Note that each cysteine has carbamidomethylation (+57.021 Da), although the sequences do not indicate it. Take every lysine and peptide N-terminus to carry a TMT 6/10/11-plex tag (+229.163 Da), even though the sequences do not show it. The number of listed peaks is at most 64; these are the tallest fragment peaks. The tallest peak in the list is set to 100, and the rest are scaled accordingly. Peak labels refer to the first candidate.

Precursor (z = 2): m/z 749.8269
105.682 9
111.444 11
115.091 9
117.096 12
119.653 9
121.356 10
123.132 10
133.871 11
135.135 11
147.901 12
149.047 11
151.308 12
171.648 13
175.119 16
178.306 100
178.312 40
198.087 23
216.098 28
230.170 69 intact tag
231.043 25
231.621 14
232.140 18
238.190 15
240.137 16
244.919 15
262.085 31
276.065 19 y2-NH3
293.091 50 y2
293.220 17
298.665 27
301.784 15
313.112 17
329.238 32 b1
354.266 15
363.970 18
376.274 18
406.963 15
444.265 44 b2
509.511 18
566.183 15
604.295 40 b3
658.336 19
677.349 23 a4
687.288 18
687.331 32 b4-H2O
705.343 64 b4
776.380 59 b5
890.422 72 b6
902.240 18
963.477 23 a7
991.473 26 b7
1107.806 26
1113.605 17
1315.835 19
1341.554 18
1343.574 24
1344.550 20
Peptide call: VDCTANTNTCN, probability 0.99
Mods: only the fixed ones
Error: +0.1 ppm
Matched intensity: 40%
From protein: Protein disulfide-isomerase A3 (Pdia3, P27773)
Protein positions: 83-93
Specificity: one end was not made by the enzyme
Residues the ladder does not order: N8-T9, C10-N11

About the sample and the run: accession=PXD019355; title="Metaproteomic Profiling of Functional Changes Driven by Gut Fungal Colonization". The sample was obtained from Mus musculus. Sample conditions: material: jejunal tissue. The proteins had been digested by trypsin. MS instrument: Orbitrap Fusion Lumos | fragmentation: HCD.